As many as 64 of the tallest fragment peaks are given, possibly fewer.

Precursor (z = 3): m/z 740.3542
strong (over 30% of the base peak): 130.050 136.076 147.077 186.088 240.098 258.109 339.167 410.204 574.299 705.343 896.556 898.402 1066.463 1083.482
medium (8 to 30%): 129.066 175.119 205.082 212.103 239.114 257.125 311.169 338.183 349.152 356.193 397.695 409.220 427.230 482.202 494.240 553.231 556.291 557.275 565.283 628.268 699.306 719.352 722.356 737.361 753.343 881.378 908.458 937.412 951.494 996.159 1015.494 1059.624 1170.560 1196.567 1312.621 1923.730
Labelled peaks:
y(1) +Q	147.08
y(5)	628.27
y(6) +A	699.31
y(8) +AQ	898.40
y(10) +GQ	1083.48
y(11) +L	1196.57
b(2) +QQ	257.13
b(3) +V	356.19
b(4) +A	427.23
b(5) +F	574.30
b(6) +Y	737.36
y(1)-18	129.07
y(1)-17	130.05
y(2)-18	258.11
y(8)-17	881.38
y(10)-17	1066.46
b(2)-18	239.11
b(2)-17	240.10
b(3)-18	338.18
b(3)-17	339.17
b(4)-18	409.22
b(4)-17	410.20
b(5)-18	556.29
b(5)-17	557.28
b(6)-18	719.35
int(GQ)	186.09
int(YGQ)	349.15
int(HSQE)	482.20
Y immonium	136.08
Top hit: QQVAFYGQTLGQAQAHSQEQ
Confidence: very high
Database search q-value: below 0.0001
From protein: Far upstream element-binding protein 3 (FUBP3, Q96I24)
Taxon: Homo sapiens
Precursor neutral mass: 2218.041 Da

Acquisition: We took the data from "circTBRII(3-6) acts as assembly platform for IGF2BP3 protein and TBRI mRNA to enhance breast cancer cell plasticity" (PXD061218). Sampled organism(s): Homo sapiens. Sample conditions: strain: MDA-MB-231; material: cell lysate; extract: RNA pull-down with biotinylated antisense probe, on-bead tryptic digest. Protease for the digest: trypsin. For these measurements the instrument was Orbitrap Exploris 480 and fragmentation was done by HCD.